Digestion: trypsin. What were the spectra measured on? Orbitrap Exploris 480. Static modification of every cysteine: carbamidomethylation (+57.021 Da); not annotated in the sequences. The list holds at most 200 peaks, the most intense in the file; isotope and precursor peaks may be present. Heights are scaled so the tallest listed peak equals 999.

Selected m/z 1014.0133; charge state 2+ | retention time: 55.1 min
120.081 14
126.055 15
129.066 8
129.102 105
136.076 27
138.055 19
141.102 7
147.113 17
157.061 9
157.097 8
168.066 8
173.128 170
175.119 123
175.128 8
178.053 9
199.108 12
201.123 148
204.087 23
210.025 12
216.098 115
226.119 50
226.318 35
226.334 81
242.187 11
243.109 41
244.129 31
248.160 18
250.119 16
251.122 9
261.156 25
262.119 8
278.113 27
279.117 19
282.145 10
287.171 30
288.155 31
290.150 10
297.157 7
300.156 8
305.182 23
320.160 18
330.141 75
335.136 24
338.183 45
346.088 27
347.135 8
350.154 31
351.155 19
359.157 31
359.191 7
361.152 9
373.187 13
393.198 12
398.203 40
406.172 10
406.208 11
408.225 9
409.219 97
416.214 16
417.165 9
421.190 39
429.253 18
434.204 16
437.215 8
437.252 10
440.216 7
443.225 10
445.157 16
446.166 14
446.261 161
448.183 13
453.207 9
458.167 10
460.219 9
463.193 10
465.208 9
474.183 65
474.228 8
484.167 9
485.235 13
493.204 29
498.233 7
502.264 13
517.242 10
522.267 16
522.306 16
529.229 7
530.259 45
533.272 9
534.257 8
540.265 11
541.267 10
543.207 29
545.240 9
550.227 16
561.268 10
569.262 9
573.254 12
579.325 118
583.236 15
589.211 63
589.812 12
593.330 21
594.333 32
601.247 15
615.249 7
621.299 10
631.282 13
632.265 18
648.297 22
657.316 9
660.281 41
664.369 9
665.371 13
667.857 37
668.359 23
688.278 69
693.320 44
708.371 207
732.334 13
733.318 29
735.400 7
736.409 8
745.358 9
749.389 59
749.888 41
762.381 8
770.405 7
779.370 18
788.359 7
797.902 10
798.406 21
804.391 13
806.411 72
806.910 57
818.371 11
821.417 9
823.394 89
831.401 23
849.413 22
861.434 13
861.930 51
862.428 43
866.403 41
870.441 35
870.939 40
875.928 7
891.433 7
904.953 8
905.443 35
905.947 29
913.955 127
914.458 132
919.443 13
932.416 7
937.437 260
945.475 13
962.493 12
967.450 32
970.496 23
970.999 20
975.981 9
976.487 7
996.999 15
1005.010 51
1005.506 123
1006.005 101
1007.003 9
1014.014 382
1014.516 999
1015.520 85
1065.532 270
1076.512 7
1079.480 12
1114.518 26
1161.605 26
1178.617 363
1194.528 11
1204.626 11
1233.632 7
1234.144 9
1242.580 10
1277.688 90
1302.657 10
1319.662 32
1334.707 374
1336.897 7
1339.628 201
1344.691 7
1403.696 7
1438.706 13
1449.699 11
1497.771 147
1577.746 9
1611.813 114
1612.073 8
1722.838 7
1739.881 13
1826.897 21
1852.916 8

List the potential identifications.
SLSQNYGVLKNDEGIAYR (secure)

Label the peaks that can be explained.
[(129.102, "GV-CO internal"), (136.076, "imm. Y"), (157.097, "GV internal"), (173.128, "a2"), (175.119, "y1"), (201.123, "b2"), (216.098, "SQ internal"), (242.187, "LK internal"), (243.109, "QN internal"), (250.119, "NY-CO internal"), (278.113, "NY internal"), (282.145, "EGI-H2O internal"), (288.155, "b3"), (300.156, "EGI internal"), (320.160, "YGV internal"), (330.141, "SQN internal"), (335.136, "NYG internal"), (338.183, "y2"), (398.203, "b4-H2O"), (406.172, "QNY internal"), (409.219, "y3"), (416.214, "b4"), (434.204, "NYGV internal"), (443.225, "LSQN internal"), (463.193, "QNYG internal"), (493.204, "SQNY internal"), (502.264, "a5"), (522.306, "y4"), (530.259, "b5"), (533.272, "y9++"), (579.325, "y5"), (589.812, "y10++"), (667.857, "y12++"), (668.359, "y12++ M+1"), (693.320, "b6"), (708.371, "y6"), (732.334, "b7-H2O"), (733.318, "b7-NH3"), (749.389, "y13++"), (749.888, "y13++ M+1"), (797.902, "y14-NH3++"), (806.411, "y14++"), (806.910, "y14++ M+1"), (821.417, "a8"), (823.394, "y7"), (831.401, "b8-H2O"), (849.413, "b8"), (861.434, "y15-H2O++"), (861.930, "y15-NH3++"), (862.428, "y15-NH3++ M+1"), (870.441, "y15++"), (870.939, "y15++ M+1"), (904.953, "y16-H2O++"), (905.443, "y16-NH3++"), (905.947, "y16-NH3++ M+1"), (913.955, "y16++"), (914.458, "y16++ M+1"), (937.437, "y8"), (945.475, "b9-NH3"), (962.493, "b9"), (970.496, "y17++"), (970.999, "y17++ M+1"), (1005.010, "prec-H2O++"), (1005.506, "prec-NH3++"), (1006.005, "prec-NH3++ M+1"), (1014.014, "prec++"), (1065.532, "y9"), (1178.617, "y10"), (1204.626, "b11"), (1277.688, "y11"), (1319.662, "b12"), (1334.707, "y12"), (1497.771, "y13"), (1611.813, "y14"), (1722.838, "y15-NH3"), (1739.881, "y15"), (1826.897, "y16"), (1852.916, "b17")]

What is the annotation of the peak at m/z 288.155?
The peak at m/z 288.155 belongs to b3, i.e. the first 3 residues (SLS), charge 1+.